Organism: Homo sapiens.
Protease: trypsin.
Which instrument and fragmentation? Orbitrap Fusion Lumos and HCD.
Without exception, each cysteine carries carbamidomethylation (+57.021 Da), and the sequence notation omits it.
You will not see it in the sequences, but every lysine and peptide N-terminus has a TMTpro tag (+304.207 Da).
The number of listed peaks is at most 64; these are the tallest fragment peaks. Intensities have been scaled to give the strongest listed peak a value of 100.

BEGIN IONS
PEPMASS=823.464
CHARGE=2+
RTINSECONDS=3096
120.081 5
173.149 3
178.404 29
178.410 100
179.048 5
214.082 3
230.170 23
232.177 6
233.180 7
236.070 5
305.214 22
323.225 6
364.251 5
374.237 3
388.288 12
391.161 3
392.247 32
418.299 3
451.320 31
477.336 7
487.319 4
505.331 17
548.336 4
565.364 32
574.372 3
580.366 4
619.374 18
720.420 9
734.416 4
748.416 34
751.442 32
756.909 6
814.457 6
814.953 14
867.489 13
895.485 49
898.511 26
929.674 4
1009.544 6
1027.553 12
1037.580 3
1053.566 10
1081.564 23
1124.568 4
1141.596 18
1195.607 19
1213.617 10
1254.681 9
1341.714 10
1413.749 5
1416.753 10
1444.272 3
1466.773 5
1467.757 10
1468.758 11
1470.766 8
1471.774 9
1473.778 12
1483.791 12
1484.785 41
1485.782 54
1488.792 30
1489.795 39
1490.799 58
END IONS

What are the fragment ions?
451.320 (y1+ +K) | 565.364 (y2+ +N) | 751.442 (y3+ +W) | 898.511 (y4+ +F) | 1027.553 (y5+ +E) | 1141.596 (y6+ +N) | 1254.681 (y7+ +I) | 392.247 (b1+ +S) | 505.331 (b2+ +I) | 619.374 (b3+ +N) | 748.416 (b4+ +E) | 895.485 (b5+ +F) | 1081.564 (b6+ +W) | 1195.607 (b7+ +N) | 548.336 (y2-NH3+) | 734.416 (y3-NH3+) | 1009.544 (y5-H2O+) | 1124.568 (y6-NH3+) | 487.319 (b2-H2O+) | 364.251 (a1+) | 477.336 (a2+) | 720.420 (a4+) | 867.489 (a5+) | 1053.566 (a6+) | 814.457 (parent-H2O++) | 814.953 (parent-NH3++) | 391.161 (internal-NEF) | 120.081 (imm(F)) | 305.214 (intact tag)

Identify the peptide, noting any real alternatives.
SINEFWNK
Probability: 0.99

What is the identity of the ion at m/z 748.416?
At m/z 748.416 the ion is b4+, which denotes the first 4 residues (SINE), charge 1+.

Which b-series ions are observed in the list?
b1, b2, b3, b4, b5, b6 and b7.